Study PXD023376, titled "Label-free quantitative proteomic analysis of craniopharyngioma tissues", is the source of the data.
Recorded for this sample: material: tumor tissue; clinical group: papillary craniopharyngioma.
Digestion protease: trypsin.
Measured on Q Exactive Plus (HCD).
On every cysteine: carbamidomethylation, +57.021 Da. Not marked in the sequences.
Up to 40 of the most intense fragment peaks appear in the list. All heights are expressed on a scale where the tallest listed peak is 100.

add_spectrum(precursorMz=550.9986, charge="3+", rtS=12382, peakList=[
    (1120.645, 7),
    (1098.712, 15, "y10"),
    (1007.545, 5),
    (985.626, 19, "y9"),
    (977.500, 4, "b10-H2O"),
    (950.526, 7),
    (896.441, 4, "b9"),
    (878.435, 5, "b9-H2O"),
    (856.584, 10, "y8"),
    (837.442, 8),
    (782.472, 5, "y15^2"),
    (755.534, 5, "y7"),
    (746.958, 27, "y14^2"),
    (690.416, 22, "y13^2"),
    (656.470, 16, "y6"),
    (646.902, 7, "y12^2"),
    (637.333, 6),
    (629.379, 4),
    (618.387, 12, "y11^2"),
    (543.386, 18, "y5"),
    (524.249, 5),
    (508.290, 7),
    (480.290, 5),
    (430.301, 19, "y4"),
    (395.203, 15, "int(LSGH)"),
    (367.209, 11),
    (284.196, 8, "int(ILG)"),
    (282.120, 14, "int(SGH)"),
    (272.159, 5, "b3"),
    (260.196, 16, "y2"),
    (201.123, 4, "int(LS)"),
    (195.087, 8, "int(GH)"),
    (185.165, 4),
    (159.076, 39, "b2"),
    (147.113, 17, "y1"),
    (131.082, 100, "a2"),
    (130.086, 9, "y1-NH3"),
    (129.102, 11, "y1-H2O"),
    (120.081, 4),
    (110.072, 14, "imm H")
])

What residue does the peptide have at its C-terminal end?
Lysine (K).

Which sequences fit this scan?
SALSGHLETVILGLLK
Match confidence: 99%

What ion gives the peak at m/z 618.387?
mz=618.387; ion=y11^2; description=the last 11 residues (HLETVILGLLK), charge 2+

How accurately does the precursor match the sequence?
Theoretical m/z 550.9978; mass error +1.4 ppm.

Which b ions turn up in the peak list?
b2, b3 and b9.

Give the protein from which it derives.
Annexin A2 (ANXA2, P07355), residues 89 to 104; number of other genes with the same peptide: 1.